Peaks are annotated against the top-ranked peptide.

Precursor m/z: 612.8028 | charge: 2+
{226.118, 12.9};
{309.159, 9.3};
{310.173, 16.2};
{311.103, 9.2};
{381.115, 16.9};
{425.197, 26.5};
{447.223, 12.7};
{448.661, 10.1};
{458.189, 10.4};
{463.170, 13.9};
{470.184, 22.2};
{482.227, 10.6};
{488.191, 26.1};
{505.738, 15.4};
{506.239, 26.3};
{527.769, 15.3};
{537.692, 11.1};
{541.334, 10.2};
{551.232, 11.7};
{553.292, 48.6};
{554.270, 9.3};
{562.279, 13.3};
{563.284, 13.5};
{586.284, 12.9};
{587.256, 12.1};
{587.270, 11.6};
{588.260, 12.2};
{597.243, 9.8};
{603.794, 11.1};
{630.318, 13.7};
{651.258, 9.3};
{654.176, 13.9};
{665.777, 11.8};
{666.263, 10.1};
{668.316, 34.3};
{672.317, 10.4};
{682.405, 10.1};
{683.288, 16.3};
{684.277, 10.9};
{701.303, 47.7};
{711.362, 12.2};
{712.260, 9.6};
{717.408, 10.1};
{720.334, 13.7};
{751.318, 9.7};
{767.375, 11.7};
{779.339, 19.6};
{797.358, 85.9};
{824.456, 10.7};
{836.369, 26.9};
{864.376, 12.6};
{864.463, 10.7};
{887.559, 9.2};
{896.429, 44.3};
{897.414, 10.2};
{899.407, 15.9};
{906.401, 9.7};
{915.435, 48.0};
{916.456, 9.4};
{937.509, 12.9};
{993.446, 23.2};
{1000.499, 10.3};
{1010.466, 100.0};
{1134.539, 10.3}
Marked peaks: 310.17 is y2 | 425.20 is y3 | 553.29 is y4 | 668.32 is y5 | 797.36 is y6 | 896.43 is y7 | 1010.47 is y8 | 505.74 is y8^2+ | 562.28 is y9^2+ | 672.32 is b6 | 915.44 is b8 | 993.45 is y8-NH3 | 897.41 is b8-H2O | 603.79 is precursor-H2O^2+ | 488.19 is internal EDKD
First choice: TLNVEDKDYK
Match confidence: secure
Close rivals: none
Formula: C53H85N13O20 | Theoretical neutral mass: 1223.6034 Da | Backbone bonds with an ion: 8 of 9 | Observed mass: 1223.591 Da | Specificity: one end was not made by the enzyme

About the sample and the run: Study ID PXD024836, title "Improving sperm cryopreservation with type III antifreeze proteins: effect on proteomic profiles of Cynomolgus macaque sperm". Sample conditions: organism: Macaca fascicularis; material: sperm. Proteolysis was carried out with trypsin. MS/MS acquired on timsTOF Pro.